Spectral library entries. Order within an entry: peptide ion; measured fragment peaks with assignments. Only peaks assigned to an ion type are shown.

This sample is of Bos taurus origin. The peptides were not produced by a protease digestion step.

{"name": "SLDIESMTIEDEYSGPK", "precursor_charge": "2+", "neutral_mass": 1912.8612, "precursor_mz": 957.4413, "peaks": [[129.102, 11, "y1-H2O"], [136.076, 3, "Y immonium"], [173.128, 13, "a2"], [201.123, 21, "b2"], [316.149, 34, "b3"], [388.219, 10, "y4"], [401.239, 14, "a4"], [429.235, 12, "b4"], [795.354, 11, "y7"], [924.392, 49, "y8"], [1037.474, 26, "y9"], [1138.526, 76, "y10"], [1269.560, 32, "y11"], [1339.586, 13, "y12-NH3"], [1356.592, 100, "y12"], [1485.631, 95, "y13"]]}
Assignment confidence: very high, 99%

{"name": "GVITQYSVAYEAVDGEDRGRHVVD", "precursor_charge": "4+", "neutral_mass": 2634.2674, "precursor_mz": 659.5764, "peaks": [[129.102, 16, "a2"], [136.075, 14, "Y immonium"], [157.097, 8, "b2"], [215.138, 3, "internal-IT"], [230.113, 9, "internal-TQ"], [270.180, 5, "b3"], [293.113, 3, "internal-YE"], [371.228, 3, "b4"], [561.268, 3, "y10-H2O²⁺"], [749.380, 2, "b7"], [830.436, 4, "b8-H2O"], [838.459, 4, "y7"], [901.475, 3, "b9-H2O"], [919.489, 4, "b9"], [1139.550, 20, "y10"], [1254.579, 23, "y11"], [1353.645, 34, "y12"], [1424.683, 74, "y13"], [1535.707, 11, "y14-H2O"], [1716.786, 98, "y15"], [1787.824, 100, "y16"], [1886.892, 28, "y17"], [1973.921, 49, "y18"], [2119.976, 3, "y19-NH3"], [2136.987, 86, "y19"], [2247.028, 27, "y20-H2O"], [2265.053, 12, "y20"], [2349.072, 5, "y21-NH3"], [2366.083, 10, "y21"]]}
Assignment confidence: very high, 99%